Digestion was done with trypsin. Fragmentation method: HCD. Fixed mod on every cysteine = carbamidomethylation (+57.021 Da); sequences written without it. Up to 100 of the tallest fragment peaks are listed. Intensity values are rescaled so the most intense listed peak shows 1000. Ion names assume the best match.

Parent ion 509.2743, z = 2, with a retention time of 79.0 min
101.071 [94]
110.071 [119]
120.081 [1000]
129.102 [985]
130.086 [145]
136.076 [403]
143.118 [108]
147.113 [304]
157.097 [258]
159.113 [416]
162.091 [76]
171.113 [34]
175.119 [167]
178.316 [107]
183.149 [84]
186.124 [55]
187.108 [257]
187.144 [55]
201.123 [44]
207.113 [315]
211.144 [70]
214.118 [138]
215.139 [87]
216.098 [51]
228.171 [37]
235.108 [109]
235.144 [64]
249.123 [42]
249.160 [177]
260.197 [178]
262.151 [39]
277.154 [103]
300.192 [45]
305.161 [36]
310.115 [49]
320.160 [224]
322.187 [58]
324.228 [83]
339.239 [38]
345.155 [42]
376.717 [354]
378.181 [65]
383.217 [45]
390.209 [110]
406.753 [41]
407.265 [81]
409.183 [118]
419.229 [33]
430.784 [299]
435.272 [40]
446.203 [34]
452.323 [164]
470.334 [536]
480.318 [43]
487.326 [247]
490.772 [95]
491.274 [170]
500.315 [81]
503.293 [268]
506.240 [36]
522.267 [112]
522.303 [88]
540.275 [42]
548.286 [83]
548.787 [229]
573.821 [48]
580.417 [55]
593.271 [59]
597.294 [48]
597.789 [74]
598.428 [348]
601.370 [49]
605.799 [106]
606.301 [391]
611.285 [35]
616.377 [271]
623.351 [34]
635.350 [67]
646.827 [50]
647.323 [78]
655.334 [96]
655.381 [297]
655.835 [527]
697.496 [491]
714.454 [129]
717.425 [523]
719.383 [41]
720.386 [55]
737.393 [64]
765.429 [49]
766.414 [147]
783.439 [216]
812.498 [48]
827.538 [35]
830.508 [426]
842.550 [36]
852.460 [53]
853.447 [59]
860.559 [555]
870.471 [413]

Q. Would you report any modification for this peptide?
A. None to report.

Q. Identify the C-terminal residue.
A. Lysine, K.

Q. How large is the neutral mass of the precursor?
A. Take the m/z, subtract 1.00728, multiply what remains by 2, and you get 1016.534 Da.

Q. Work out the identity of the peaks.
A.
  147.11 y1 +K
  260.20 y2 +I
  407.27 y3 +F
  655.38 y5 +FT
  783.44 y6 +Q
  870.47 y7 +S
  235.11 b2 +FS
  611.29 b5 +QFT
  129.10 y1-H2O
  130.09 y1-NH3
  765.43 y6-H2O
  766.41 y6-NH3
  383.22 y6-H2O^2
  852.46 y7-H2O
  853.45 y7-NH3
  345.16 b3-H2O
  593.27 b5-H2O
  207.11 a2
  101.07 Imm-Q
  120.08 Imm-F

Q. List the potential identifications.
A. FSQFTFIK, 99%
Apparently also in the isolation window: HGDVILKPLDGM[Oxidation]GGTSIFR (4+), giving y1 175.12, b3 310.12, y2 322.19, b4 409.18, y3 435.27, b5 522.27, y4 522.30, y5 623.35, b6 635.35, y7 737.39